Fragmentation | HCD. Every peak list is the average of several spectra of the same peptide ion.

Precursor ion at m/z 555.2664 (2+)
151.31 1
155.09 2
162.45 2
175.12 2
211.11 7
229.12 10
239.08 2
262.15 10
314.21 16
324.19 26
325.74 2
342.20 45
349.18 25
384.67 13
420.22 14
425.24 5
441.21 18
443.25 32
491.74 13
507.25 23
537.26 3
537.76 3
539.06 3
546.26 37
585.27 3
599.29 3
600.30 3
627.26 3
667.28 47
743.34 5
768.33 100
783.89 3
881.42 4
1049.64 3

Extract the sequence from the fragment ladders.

The precursor sits at m/z 555.2664 with charge 2+, so the neutral mass is 1108.518 Da.

Here is the y series, read from the C-terminus and starting from water plus a proton (19.018):
y1 175.12: +156.10 = R
y2 262.15: +87.03 = S
y3 349.18: +87.03 = S
y4 420.22: +71.04 = A
y5 507.25: +87.03 = S
y(n) 667.28: +160.03 = a gap, perhaps C + G
y(n) 768.33: +101.05 = T
y(n) 881.42: +113.09 = L/I
Whole peptide (MH+) minus the last y ion: 228.11 = a gap, perhaps D + L/I, or E + V, or M + P, or N + N

Series: b; read from: N-terminus; start: a proton (1.007):
b2 229.12: +228.11 = a gap, perhaps D + L/I, or E + V, or M + P
b3 342.20: +113.08 = L/I
b4 443.25: +101.05 = T

Putting the steps together: [228.11]LT[160.03]SASSR. This is not a full sequence. Mass does not tell L from I, so L stands for either.

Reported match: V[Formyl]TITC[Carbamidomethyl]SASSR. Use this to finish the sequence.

Gap 228.11 -> V[Formyl]T (228.111)
Gap 160.03 -> C[Carbamidomethyl] (160.031)
The whole peptide comes to 1108.518 Da, against 1108.518 measured.

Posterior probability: 0.99
Annotation:
768.33: y7+
667.28: y6+
342.20: b3+
546.26: precursor-H2O++
443.25: b4+
324.19: b3-H2O+
349.18: y3+
507.25: y5+
441.21: y8++
314.21: a3+
420.22: y4+
384.67: y7++
491.74: y9++
229.12: b2+
262.15: y2+
211.11: b2-H2O+
425.24: b4-H2O+
743.34: b7-H2O+
881.42: y8+
585.27: b5-H2O+
175.12: y1+